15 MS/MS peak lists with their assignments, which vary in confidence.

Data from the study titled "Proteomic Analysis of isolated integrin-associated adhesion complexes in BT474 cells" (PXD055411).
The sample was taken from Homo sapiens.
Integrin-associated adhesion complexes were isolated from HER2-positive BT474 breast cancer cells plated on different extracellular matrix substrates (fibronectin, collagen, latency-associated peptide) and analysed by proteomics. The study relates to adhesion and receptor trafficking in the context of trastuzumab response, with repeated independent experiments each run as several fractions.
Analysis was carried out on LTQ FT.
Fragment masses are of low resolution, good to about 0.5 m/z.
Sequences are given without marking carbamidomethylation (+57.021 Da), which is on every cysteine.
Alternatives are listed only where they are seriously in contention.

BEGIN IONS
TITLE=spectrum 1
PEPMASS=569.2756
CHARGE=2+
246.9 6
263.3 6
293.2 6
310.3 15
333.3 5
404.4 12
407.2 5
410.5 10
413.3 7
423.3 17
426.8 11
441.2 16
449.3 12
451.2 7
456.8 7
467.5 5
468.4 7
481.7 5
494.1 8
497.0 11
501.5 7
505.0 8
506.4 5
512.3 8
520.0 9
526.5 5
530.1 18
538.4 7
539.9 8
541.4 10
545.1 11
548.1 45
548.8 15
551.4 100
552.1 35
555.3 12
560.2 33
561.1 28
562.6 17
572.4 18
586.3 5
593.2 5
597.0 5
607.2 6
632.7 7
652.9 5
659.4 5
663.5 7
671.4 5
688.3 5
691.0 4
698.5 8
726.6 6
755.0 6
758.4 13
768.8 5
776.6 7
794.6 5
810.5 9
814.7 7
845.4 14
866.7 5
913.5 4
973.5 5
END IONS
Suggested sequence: ESYSVYVYK 85%; or QEAK[Oxidation]GGK[Oxidation]DEK[Oxidation] 10%
Precursor error: -2.1 ppm | Observed mass: 1136.537 Da | Residues the ladder does not order: S2-Y3, Y6-V7, Y8-K9
Explained peaks for the first candidate:
310.3,y2
572.4,y4
671.4,y5
758.4,y6
505.0,y8²⁺
293.2,y2-NH3
555.3,y4-NH3
449.3,b4-H2O
810.5,b7-H2O
973.5,b8-H2O
538.4,a5
560.2,prec-H2O²⁺

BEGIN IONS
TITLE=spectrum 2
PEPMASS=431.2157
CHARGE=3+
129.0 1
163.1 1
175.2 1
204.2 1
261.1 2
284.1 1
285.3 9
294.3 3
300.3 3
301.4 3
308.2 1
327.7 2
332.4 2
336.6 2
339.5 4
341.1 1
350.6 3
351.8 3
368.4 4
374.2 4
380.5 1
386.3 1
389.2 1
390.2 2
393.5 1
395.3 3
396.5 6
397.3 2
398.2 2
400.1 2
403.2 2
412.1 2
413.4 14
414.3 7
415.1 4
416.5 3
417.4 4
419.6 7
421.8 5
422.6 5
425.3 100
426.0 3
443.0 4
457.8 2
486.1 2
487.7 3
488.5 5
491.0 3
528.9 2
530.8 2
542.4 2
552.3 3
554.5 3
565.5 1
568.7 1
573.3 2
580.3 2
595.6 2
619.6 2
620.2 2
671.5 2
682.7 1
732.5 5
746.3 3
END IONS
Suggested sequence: EGP[Oxidation]LRSP[Oxidation]NSSSK picked at isotope +1 60%; or other 40%
Observed mass: 1290.625 Da (M+1 peak)
Explained peaks:
413.4,b4
285.3,b5²⁺
395.3,b4-H2O
552.3,b5-NH3
425.3,prec-H2O³⁺

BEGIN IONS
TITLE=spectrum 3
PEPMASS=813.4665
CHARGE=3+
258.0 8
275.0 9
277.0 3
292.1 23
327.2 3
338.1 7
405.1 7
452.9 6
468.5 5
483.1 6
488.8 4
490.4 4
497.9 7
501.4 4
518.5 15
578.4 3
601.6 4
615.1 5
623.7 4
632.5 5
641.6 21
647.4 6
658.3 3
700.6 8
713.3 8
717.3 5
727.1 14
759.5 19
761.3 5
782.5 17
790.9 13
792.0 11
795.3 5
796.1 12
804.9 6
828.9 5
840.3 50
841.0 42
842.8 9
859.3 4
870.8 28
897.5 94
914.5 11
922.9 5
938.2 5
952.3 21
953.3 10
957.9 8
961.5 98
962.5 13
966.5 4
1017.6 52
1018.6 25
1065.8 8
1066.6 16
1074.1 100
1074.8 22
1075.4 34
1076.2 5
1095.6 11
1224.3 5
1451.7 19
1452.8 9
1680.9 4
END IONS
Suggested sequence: unknown
Observed mass: 2437.378 Da

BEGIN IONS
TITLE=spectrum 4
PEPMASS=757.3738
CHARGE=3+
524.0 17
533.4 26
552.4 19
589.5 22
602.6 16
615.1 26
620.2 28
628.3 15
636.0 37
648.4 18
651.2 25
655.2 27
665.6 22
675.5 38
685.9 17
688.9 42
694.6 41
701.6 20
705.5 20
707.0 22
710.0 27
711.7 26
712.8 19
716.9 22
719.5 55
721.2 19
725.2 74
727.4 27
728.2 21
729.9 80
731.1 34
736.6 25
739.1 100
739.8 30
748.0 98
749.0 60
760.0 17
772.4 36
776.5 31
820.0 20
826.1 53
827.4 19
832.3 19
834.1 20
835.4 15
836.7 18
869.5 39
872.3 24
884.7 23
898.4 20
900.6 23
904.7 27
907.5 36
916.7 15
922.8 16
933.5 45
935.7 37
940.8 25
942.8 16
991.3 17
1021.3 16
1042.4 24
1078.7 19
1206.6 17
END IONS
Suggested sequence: GVNWAAFHPTM[Oxidation]PLIVSGADDR 80%; or GVNWAAFHP[Oxidation]TMPLIVSGADDR 15%
These differ only in where the modification sits.
Observed mass: 2269.100 Da
Explained peaks for the first candidate:
620.2,y6
719.5,y7
832.3,y8
1042.4,y10
694.6,y13²⁺
836.7,y15²⁺
872.3,y16²⁺
907.5,y17²⁺
615.1,b11²⁺
776.5,b14²⁺
826.1,b15²⁺
869.5,b16²⁺
933.5,b18²⁺

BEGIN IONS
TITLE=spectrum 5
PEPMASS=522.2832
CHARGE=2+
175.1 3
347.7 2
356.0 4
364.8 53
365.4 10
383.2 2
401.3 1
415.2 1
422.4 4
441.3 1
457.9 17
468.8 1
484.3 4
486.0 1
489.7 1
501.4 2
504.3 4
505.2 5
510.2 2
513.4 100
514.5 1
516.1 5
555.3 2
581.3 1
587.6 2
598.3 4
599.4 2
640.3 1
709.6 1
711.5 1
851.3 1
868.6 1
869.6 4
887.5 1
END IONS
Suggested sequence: no confident match
Observed mass: 1042.552 Da

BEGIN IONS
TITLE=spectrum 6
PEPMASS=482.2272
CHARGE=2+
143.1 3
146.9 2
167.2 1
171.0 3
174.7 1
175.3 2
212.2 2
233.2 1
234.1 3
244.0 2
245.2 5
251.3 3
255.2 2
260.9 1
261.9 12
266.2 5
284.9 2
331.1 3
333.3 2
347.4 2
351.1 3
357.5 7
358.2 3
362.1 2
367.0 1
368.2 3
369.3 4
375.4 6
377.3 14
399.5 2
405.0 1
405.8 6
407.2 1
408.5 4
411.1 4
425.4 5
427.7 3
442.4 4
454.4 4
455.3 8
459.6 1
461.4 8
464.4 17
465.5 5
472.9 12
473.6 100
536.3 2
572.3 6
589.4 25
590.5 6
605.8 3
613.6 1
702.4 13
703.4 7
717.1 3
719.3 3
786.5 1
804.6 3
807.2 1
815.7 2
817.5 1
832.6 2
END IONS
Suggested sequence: MIEEP[Oxidation]SNK 85%; or other 15%
Precursor error: +2.0 ppm | Observed mass: 962.440 Da | Residues the ladder does not order: P5-K8
Explained peaks:
461.4,y4
719.3,y6
832.6,y7
245.2,b2
702.4,y6-NH3
473.6,prec-H2O²⁺

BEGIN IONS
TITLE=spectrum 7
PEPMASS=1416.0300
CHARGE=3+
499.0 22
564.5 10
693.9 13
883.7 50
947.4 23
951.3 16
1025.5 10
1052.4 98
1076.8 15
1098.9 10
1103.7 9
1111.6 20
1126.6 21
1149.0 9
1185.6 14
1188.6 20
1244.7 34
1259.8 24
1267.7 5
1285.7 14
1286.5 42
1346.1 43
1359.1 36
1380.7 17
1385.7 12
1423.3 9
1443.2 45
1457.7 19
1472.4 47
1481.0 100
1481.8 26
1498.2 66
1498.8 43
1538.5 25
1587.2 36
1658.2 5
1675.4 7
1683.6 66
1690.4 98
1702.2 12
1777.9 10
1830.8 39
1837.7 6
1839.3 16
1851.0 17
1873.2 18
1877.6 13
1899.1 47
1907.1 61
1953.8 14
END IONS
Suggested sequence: unknown
Observed mass: 4245.068 Da

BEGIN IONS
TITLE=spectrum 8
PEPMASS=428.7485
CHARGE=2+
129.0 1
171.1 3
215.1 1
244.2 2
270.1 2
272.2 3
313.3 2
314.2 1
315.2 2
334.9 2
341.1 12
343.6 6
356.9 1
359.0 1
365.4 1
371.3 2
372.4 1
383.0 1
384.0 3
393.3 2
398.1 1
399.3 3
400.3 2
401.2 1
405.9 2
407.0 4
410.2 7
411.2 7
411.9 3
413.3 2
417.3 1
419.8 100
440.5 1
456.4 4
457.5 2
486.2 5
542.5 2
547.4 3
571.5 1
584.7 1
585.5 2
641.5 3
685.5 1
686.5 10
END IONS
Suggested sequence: VLTSP[Oxidation]APR 40%; or VLTSPAP[Oxidation]R 15%; or other 45%
These differ only in where the modification sits.
Observed mass: 855.482 Da
Explained peaks for the first candidate:
272.2,y2
456.4,y4
585.5,b6
419.8,prec-H2O²⁺

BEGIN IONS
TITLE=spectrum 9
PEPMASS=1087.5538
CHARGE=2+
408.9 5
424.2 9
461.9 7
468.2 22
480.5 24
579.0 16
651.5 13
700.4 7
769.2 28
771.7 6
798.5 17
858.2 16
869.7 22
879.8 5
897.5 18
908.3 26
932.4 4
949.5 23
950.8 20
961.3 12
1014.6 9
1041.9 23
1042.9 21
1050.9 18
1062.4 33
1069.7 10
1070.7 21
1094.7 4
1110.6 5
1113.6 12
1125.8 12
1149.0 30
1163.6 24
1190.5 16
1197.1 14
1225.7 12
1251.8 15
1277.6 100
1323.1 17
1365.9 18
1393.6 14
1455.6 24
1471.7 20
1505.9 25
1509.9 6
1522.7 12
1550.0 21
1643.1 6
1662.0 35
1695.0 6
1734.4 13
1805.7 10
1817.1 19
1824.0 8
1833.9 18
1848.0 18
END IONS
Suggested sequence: VIQGDGVDINTLQEIVEGMK[Oxidation] 99%
Precursor error: -0.3 ppm | Observed mass: 2173.093 Da | Residues the ladder does not order: V1-Q3, G4-D5, G6-V7, D8-I9, Q13-V16, G18-K20
Explained peaks:
480.5,y4
949.5,y8
1062.4,y9
1163.6,y10
1277.6,y11
1505.9,y13
1662.0,y15
1833.9,y17
897.5,b9
1225.7,b12
1695.0,b16
1824.0,b17
932.4,y8-NH3
651.5,b7-H2O
1094.7,b11-H2O

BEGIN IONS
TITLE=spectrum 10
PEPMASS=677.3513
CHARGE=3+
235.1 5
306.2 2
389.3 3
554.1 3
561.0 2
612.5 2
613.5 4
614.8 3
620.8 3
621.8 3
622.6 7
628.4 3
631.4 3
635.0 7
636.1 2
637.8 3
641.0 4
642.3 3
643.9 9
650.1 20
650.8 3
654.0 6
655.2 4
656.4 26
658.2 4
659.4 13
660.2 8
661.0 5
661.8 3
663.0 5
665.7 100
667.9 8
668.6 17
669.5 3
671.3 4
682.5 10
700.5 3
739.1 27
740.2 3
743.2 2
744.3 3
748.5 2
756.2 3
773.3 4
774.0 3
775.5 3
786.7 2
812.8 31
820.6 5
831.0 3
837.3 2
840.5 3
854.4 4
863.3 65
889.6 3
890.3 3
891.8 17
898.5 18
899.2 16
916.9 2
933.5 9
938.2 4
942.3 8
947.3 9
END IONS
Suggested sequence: not identified
Observed mass: 2029.032 Da

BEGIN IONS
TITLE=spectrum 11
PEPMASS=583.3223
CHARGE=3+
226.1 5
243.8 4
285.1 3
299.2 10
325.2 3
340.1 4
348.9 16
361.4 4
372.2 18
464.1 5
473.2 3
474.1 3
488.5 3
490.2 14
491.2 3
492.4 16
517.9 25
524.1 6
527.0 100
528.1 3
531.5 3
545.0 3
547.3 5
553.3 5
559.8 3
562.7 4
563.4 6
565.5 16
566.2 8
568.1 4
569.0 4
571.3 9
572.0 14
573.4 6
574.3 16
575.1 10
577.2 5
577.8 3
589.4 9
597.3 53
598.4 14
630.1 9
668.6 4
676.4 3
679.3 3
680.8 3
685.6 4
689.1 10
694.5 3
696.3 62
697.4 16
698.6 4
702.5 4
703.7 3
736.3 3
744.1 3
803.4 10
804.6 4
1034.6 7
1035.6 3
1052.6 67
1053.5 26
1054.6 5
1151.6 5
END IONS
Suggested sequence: none found
Observed mass: 1746.945 Da

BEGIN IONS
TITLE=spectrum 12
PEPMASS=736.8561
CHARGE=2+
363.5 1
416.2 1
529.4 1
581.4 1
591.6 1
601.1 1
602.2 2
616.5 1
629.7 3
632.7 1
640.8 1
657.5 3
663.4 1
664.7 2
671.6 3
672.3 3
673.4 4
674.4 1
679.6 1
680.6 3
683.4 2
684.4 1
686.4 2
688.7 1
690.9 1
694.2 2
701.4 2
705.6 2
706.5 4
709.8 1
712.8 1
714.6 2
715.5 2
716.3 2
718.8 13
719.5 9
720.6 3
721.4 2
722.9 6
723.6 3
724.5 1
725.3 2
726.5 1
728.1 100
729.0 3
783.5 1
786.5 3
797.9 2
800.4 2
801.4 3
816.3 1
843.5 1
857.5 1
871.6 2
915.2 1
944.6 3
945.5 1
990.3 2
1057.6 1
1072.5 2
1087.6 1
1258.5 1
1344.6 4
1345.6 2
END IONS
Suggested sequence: no peptide assigned
Observed mass: 1471.698 Da

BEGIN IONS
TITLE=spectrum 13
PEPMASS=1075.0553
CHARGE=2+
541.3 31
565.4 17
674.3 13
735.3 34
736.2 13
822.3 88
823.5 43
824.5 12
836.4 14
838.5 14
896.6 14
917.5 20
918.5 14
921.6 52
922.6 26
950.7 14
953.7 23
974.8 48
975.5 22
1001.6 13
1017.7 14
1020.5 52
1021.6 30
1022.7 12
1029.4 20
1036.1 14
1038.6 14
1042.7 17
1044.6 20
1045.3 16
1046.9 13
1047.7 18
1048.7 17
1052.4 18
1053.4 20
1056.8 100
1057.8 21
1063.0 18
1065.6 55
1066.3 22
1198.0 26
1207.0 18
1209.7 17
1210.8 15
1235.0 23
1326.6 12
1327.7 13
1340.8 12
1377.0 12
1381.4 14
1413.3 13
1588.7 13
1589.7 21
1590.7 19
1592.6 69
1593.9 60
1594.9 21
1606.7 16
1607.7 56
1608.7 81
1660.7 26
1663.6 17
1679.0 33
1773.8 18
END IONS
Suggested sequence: no peptide assigned
Observed mass: 2148.096 Da

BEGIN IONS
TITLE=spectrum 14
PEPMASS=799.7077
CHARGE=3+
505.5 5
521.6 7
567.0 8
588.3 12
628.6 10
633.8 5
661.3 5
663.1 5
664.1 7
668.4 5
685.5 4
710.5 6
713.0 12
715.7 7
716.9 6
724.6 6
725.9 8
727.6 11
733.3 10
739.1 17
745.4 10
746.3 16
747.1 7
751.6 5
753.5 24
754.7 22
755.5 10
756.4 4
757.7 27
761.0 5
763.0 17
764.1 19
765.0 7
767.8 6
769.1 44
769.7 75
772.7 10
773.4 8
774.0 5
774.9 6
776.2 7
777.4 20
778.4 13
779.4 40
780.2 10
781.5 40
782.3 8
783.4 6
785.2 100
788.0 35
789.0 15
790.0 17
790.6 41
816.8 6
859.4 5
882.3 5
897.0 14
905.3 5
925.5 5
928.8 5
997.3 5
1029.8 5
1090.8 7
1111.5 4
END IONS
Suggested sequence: unassigned
Observed mass: 2396.101 Da

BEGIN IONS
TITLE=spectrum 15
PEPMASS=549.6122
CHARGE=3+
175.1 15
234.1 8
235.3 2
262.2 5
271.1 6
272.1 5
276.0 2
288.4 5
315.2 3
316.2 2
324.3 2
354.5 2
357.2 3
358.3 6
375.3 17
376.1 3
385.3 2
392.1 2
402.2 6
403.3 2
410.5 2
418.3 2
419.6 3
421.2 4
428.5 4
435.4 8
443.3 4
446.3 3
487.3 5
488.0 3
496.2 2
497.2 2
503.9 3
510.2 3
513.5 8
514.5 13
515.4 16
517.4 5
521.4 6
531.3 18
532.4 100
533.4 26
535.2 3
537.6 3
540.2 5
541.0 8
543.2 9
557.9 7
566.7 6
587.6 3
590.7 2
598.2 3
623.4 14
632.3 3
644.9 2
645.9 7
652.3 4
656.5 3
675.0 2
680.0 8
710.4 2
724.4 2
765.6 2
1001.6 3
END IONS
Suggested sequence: DLGDP[Oxidation]PPPP[Oxidation]PPVYPR picked at isotope +1 35%; or DLGDP[Oxidation]P[Oxidation]PPPPPVYPR picked at isotope +1 25%; or DLGDP[Oxidation]PPPPP[Oxidation]PVYPR picked at isotope +1 15%; or DLGDP[Oxidation]PPPPPP[Oxidation]VYPR picked at isotope +1 10%; or other 15%
These differ only in where the modification sits.
Observed mass: 1645.815 Da (M+1 peak)
Explained peaks for the first candidate:
175.1,y1
435.4,y3
623.4,y11²⁺
514.5,b5